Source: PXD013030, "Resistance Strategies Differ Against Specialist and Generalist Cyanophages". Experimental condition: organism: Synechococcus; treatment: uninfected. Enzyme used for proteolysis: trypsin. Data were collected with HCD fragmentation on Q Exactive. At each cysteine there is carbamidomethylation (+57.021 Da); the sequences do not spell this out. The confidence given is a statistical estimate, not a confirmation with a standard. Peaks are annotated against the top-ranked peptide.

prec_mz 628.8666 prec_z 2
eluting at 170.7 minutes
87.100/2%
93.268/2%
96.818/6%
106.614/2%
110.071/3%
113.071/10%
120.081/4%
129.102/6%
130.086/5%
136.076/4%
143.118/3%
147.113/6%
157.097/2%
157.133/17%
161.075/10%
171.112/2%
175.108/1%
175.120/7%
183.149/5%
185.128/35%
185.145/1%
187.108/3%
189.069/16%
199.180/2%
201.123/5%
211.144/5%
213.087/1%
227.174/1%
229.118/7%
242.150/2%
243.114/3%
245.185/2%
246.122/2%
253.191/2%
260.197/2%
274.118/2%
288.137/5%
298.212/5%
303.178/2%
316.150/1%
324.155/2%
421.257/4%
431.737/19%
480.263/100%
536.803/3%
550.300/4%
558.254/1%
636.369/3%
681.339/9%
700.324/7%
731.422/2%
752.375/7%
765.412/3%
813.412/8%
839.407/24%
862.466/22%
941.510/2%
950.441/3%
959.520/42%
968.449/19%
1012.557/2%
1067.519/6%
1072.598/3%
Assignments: 147.113 [y1] | 260.197 [y2] | 636.369 [y6] | 765.412 [y7] | 862.466 [y8] | 431.737 [y8++] | 959.520 [y9] | 480.263 [y9++] | 1072.598 [y10] | 536.803 [y10++] | 185.128 [b2] | 298.212 [b3] | 129.102 [y1-H2O] | 130.086 [y1-NH3] | 941.510 [y9-H2O] | 157.133 [a2] | 183.149 [int(LP-CO)] | 199.180 [int(LL-CO)] | 211.144 [int(LP)] | 227.174 [int(LL)] | 324.155 [int(PPE)] | 558.254 [int(PPEAY)] | 136.076 [Y immonium]
Best match: ALLPPEAYAALK - 99%
Chemical formula: C60H97N13O16
Bonds covered: 7 of 11
Stretches of unproven order: A1-L2, A7-A10